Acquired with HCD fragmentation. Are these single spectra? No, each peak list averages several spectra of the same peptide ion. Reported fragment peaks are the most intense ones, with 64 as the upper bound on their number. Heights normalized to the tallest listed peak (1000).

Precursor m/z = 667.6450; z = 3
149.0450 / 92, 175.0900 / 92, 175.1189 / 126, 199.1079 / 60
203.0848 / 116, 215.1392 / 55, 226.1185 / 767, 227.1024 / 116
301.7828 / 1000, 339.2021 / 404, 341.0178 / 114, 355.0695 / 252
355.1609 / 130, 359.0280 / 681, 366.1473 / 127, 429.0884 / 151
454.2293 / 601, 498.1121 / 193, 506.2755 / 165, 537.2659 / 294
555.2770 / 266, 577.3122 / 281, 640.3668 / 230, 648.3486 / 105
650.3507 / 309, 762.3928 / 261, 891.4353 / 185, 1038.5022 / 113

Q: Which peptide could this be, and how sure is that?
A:
1) MAYATPEQAFENAATVMR: 99%

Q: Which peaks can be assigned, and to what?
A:
a2	175.0900
y1	175.1189
b2	203.0848
internal PEQ	355.1609
b3	366.1473
y4	506.2755
y10++	555.2770
y5	577.3122
y6	648.3486
y7	762.3928
y8	891.4353
y9	1038.5022